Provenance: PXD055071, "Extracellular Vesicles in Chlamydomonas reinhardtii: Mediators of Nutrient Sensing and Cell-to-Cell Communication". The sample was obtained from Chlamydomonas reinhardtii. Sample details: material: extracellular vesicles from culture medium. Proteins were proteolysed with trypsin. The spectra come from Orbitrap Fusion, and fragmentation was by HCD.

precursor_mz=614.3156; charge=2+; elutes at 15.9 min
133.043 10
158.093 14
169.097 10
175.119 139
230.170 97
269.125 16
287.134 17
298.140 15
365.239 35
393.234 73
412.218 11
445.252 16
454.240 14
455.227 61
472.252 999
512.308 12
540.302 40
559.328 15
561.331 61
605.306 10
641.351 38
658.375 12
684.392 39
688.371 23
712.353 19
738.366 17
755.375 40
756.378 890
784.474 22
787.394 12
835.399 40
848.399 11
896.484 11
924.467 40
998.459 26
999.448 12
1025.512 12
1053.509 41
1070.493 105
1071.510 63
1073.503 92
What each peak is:
175.119  y_1 +R
472.252  y_4 +PAE
835.399  y_7 +FTD
393.234  b_1 +(+229.16)-Y
540.302  b_2 +F
641.351  b_3 +T
756.378  b_4 +D
924.467  b_6 +PA
1053.509  b_7 +E
158.093  y_1-NH3
287.134  y_2-NH3
454.240  y_4-H2O
455.227  y_4-NH3
738.366  b_4-H2O
365.239  a_1
512.308  a_2
1025.512  a_7
605.306  precursor-H2O++
169.097  PA internal
298.140  PAE internal
230.170  intact tag
Ranking:
1. (+229.16)-YFTDPAER (high, 99%)
Modified residues: a TMT 6/10/11-plex tag on the N-terminus
Chemical formula: C53[13C]4H83N12[15N]O17
Explained intensity: 81%
Bonds covered: 6 of 7
Taxon: Chlamydomonas reinhardtii
Measured neutral mass: 1226.617 Da